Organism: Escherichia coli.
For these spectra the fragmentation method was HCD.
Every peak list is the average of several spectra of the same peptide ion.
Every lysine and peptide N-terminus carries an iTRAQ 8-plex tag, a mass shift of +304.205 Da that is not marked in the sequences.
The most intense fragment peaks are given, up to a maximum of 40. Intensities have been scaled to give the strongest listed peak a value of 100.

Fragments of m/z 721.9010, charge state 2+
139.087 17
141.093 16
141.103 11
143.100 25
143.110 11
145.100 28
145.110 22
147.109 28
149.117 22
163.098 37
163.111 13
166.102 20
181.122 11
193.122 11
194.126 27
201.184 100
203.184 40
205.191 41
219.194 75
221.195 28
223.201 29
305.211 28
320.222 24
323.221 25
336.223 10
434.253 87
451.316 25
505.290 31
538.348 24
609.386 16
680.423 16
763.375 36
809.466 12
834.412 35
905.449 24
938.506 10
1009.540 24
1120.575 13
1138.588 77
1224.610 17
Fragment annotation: 451.316 y1 | 538.348 y2 | 609.386 y3 | 680.423 y4 | 809.466 y5 | 938.506 y6 | 1009.540 y7 | 434.253 b1 | 505.290 b2 | 763.375 b4 | 834.412 b5 | 905.449 b6 | 305.211 whole tag
Putative peptide: EAEEAASK 99%
Calculated mass: 1441.7874 Da
Explained intensity: 32%
Organism: Escherichia coli